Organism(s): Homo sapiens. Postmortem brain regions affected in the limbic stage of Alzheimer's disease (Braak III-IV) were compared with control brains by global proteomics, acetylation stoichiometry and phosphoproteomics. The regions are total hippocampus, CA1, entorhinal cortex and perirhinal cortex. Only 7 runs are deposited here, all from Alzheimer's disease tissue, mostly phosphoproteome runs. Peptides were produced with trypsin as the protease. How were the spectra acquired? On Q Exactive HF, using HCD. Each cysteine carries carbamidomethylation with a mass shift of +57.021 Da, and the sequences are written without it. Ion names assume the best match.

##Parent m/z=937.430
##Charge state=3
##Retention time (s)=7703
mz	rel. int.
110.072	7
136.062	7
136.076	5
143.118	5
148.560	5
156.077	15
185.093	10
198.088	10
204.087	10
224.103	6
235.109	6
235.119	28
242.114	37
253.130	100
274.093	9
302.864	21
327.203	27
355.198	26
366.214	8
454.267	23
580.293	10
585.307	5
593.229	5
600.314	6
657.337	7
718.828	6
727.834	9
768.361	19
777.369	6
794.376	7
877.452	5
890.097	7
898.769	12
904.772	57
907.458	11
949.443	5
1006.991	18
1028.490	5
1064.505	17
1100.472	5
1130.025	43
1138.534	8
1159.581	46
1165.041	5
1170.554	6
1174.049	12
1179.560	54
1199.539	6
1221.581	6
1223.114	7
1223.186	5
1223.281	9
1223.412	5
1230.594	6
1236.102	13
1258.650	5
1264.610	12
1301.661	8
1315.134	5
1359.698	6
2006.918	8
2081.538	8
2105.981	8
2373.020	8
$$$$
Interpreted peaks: y2 at 253.13, parent-H3PO4^3 at 904.77, y22^2 at 1179.56, y10 at 1159.58, y21^2 at 1130.03, b3-H3PO4 at 242.11, y2-H2O at 235.12, b4-H3PO4 at 355.20, b5-H3PO4 at 454.27, y19^2 at 1006.99, y20^2 at 1064.51, y1 at 156.08, y23^2 at 1236.10, y24^2 at 1264.61, b23-H3PO4^2 at 1174.05, b2-H3PO4 at 185.09, y10^2 at 580.29, b15-H3PO4^2 at 727.83, b22-H3PO4^2 at 1138.53, y3 at 366.21, y6 at 657.34, Imm-H at 110.07, y5 at 600.31, b24-H3PO4^2 at 1230.59, y22-H2O^2 at 1170.55, y12 at 1359.70, int(YA) at 235.11, b16-H3PO4^2 at 777.37, b20-H3PO4^2 at 1028.49, y25^2 at 1315.13, y16^2 at 877.45, Imm-Y at 136.08, y11 at 1258.65, y8 at 949.44, b6-H3PO4 at 585.31
Interpretation: T[+79.9663]TGIVMDSGDGVTHTVPIYEGYALPH (prob. 0.65) / TT[+79.9663]GIVMDSGDGVTHTVPIYEGYALPH (prob. 0.35)
Observed mass: 2809.268 Da